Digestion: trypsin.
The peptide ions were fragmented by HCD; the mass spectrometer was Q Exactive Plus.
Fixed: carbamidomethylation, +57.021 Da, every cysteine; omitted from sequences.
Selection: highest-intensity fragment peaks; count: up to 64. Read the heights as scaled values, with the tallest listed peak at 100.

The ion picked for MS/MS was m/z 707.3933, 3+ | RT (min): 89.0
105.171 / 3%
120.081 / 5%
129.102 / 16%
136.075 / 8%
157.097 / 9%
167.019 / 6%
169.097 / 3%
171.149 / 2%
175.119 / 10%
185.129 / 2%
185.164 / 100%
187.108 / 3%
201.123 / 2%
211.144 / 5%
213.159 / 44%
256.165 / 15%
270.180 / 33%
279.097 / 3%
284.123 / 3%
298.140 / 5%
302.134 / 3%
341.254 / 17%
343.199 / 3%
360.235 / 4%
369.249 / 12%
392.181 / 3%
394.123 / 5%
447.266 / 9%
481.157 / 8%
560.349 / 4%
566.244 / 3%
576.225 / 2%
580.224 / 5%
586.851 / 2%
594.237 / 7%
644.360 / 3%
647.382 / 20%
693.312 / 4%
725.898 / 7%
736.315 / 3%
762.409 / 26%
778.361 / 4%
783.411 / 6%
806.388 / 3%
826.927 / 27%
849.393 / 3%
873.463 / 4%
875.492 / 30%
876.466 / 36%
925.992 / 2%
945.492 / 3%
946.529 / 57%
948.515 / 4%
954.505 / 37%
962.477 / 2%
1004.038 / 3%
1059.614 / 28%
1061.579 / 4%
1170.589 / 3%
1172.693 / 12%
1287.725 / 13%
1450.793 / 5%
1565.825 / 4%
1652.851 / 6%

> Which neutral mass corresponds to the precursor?
2119.158 Da, where the mass equals 3 times (m/z − 1.00728).

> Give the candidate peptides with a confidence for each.
LVGVVSDYDLLALDSISGKR
Match probability: 99%

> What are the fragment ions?
internal VG-CO = 129.102; imm Y = 136.075; internal VG = 157.097; internal VS-H2O = 169.097; y1 = 175.119; internal LA = 185.129; a2 = 185.164; internal VS = 187.108; internal SI = 201.123; b2 = 213.159; internal VGV = 256.165; b3 = 270.180; internal DY = 279.097; internal VSD-H2O = 284.123; internal VSD = 302.134; a4 = 341.254; internal GVVS = 343.199; y3 = 360.235; b4 = 369.249; internal YDL = 392.181; internal DYD = 394.123; y4 = 447.266; internal SDYD = 481.157; y5 = 560.349; y11 2+ = 586.851; y12 2+ = 644.360; y6 = 647.382; y13 2+ = 725.898; y7 = 762.409; y14 2+ = 783.411; y15 2+ = 826.927; y8 = 875.492; y16 2+ = 876.466; y17 2+ = 925.992; y18-H2O 2+ = 945.492; y9 = 946.529; y18 2+ = 954.505; y19 2+ = 1004.038; y10 = 1059.614; y11 = 1172.693; y12 = 1287.725; y13 = 1450.793; y14 = 1565.825; y15 = 1652.851

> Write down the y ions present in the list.
y1, y3, y4, y5, y6, y7, y8, y9, y10, y11, y12, y13, y14, y15, y16, y17, y18 and y19.